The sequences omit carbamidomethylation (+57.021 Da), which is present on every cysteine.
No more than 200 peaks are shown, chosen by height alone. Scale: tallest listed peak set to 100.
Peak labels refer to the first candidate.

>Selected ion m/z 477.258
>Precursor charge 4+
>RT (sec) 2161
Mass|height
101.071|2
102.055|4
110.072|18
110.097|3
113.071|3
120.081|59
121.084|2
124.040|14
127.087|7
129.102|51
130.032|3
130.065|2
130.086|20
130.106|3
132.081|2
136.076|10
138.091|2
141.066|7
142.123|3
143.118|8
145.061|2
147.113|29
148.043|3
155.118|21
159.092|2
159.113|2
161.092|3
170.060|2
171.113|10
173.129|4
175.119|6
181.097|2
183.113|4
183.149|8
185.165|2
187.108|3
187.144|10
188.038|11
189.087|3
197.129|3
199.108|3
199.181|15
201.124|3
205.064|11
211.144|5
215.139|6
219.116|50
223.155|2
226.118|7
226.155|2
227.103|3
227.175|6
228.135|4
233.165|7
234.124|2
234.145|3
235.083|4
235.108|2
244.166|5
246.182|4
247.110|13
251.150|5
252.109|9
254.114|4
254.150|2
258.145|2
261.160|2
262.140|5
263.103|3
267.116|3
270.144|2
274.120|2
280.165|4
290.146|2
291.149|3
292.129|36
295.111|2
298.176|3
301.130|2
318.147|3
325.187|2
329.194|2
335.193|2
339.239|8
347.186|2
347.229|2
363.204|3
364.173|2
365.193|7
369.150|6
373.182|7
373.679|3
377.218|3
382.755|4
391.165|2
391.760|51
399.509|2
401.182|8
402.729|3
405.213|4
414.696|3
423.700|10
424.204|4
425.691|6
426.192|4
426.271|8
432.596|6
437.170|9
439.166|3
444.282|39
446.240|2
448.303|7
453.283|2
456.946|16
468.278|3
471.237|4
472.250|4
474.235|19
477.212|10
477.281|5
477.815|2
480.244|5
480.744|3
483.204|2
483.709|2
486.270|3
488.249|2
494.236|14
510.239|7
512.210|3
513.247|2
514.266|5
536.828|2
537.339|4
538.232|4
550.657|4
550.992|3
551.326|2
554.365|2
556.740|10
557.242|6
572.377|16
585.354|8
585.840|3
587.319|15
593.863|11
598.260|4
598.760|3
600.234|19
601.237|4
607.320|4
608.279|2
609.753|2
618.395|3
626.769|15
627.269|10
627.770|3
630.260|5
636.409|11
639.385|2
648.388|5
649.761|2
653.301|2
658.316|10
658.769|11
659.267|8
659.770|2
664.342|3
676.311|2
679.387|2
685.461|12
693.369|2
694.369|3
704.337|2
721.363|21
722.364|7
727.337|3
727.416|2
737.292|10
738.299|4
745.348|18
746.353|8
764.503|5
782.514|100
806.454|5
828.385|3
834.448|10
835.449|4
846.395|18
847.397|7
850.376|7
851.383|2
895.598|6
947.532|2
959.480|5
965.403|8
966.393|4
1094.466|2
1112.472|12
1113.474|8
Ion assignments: {"147.11": "y1", "234.15": "y2", "335.19": "y3", "472.25": "y4", "658.32": "y6", "745.35": "y7", "373.18": "y7^2", "846.40": "y8", "423.70": "y8^2", "959.48": "y9", "480.24": "y9^2", "252.11": "b2", "365.19": "b3", "494.24": "b4", "607.32": "b5", "664.34": "b6", "721.36": "b7", "834.45": "b8", "947.53": "b9", "129.10": "y1-H2O", "130.09": "y1-NH3", "159.09": "y3-H2O^2", "727.34": "y7-H2O", "364.17": "y7-H2O^2", "828.39": "y8-H2O", "414.70": "y8-H2O^2", "471.24": "y9-H2O^2", "235.08": "b2-NH3", "347.19": "b3-H2O", "704.34": "b7-NH3", "693.37": "a7", "806.45": "a8", "102.06": "Imm-E", "110.07": "Imm-H", "424.20": "y8^2 isotope", "480.74": "y9^2 isotope", "722.36": "b7 isotope", "746.35": "y7 isotope", "835.45": "b8 isotope", "847.40": "y8 isotope"}
Shortlist: {"NHLELGGLILTSGEHTSK": "99%"}
Mods: none
Calculated monoisotopic mass: 1904.9956 Da
Matched intensity: 23%
Bond coverage: 15 of 17
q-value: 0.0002

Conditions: Digestion protease: trypsin. Mass spectrometer used: Q Exactive HF-X.